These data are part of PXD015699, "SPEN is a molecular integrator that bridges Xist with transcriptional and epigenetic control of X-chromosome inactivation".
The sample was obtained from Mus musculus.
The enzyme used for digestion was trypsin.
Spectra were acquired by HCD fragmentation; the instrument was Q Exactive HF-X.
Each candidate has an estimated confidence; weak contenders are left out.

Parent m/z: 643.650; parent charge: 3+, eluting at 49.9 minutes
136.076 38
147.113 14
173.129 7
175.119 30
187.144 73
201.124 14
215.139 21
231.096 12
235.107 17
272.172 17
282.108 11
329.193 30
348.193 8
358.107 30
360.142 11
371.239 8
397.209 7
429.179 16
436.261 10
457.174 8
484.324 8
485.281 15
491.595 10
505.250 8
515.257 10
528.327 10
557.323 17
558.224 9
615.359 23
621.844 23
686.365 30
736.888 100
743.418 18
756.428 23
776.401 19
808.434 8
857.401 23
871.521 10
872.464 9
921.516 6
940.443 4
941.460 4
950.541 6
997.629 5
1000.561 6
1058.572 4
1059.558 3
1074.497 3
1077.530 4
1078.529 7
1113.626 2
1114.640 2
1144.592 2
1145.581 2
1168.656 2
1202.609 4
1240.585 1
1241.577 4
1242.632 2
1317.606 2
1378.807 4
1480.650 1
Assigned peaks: y13++ at 736.89; y12++ at 686.37; y3+ at 329.19; b3+ at 358.11; y1+ at 175.12; y11++ at 621.84; y6+ at 615.36; y7+ at 743.42; y10++ at 557.32; a4+ at 429.18; VT internal at 201.12; TE internal at 231.10; TEE internal at 360.14; y8++ at 436.26; y8+ at 871.52; b5+ at 558.22; b4+ at 457.17; VT-CO internal at 173.13; y9+ at 1000.56
Rank 1: (-17.03)-QDMVTEELEKQGTKPGR
How sure: 0.99
Also possible: none in contention
Formula: C80H133N23O30S; Backbone bonds with an ion: 11 of 16; Protein match: Pre-mRNA cleavage complex 2 protein Pcf11 (Pcf11, G3X9Z4); Protein positions: 458-474; Measured neutral mass: 1927.928 Da